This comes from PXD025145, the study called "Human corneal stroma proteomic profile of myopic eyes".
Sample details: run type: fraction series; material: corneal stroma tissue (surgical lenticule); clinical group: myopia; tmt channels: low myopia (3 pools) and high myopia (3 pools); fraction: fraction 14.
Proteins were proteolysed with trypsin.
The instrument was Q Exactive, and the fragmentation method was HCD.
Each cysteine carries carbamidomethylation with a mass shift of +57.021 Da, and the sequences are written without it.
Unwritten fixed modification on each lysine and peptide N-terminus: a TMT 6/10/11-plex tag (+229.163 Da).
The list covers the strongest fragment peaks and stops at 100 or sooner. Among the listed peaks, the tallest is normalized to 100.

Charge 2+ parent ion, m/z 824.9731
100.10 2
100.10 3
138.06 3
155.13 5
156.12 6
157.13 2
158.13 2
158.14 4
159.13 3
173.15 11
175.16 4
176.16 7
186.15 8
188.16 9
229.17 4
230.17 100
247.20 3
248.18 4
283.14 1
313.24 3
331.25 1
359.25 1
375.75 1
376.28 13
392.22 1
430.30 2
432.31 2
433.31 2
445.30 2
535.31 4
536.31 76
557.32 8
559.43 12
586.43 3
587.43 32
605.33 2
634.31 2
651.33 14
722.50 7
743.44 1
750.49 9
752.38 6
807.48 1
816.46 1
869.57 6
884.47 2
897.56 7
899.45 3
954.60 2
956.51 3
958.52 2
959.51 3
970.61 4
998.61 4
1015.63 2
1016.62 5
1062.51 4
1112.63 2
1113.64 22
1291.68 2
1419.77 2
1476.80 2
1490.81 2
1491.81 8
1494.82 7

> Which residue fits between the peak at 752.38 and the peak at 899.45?
Gap of 147.07 observed, consistent with residue mass 147.07 for phenylalanine (F).

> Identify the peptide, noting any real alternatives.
{"KYFTN(deam)CK": 0.99}

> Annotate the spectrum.
230.17 [cleaved tag], 536.31 [y2], 587.43 [b1], 1113.64 [b5], 651.33 [y3], 376.28 [y1], 559.43 [a1], 750.49 [b2], 557.32 [b5²⁺], 897.56 [b3], 722.50 [a2], 869.57 [a3], 752.38 [y4], 998.61 [b4], 970.61 [a4], 1062.51 [y6], 899.45 [y5], 634.31 [y3-NH3], 359.25 [y1-NH3], 816.46 [precursor-NH3²⁺]

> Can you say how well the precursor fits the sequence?
Error +3.2 ppm vs. calculated m/z 824.9704.

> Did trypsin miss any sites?
1 in total, after K1.